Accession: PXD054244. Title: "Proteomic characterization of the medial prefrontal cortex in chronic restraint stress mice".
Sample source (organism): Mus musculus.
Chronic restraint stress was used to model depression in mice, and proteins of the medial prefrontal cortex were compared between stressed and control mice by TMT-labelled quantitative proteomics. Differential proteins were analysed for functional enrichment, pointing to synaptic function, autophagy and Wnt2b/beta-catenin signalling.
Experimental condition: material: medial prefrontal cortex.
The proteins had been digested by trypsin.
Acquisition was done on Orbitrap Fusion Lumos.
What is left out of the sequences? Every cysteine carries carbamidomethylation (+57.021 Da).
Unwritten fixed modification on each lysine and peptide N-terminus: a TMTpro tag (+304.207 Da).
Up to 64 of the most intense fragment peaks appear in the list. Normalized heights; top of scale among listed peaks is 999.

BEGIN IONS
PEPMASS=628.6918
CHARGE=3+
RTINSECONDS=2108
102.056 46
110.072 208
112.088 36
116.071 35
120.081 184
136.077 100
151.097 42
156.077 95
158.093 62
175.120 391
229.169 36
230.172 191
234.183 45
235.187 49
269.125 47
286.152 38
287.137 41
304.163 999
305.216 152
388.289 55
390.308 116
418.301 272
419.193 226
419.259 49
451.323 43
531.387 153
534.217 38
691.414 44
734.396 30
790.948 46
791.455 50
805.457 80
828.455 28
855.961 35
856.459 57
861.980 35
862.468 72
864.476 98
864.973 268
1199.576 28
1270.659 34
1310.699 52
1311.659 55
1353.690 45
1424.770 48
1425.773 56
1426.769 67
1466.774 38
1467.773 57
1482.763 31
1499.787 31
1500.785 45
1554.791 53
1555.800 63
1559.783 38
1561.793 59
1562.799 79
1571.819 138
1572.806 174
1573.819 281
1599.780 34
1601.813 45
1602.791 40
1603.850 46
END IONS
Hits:
1) IICNLKDDER [very strong]
Modified residues: only the fixed ones | Elemental formula: C68[13C]14H140N18[15N]4O25S | Cleavages seen: 8 of 9 | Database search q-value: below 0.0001 | From protein: Thioredoxin reductase 1, cytoplasmic (Txnrd1, Q9JMH6) | Precursor neutral mass: 1883.054 Da | Order not fixed by the main ion series: L5-K6
Fragment matches: imm E 102.056 | imm R-NH3 112.088 | y1-NH3 158.093 | y1 175.120 | y2-H2O 286.152 | y2-NH3 287.137 | y2 304.163 | intact tag 305.216 | a1 390.308 | b1 418.301 | y3 419.193 | b2 531.387 | y4 534.217 | b3 691.414 | b8(2+) 790.948 | b8(2+) M+1 791.455 | b4 805.457 | y8 1353.690 | y9 1466.774 | y9 M+1 1467.773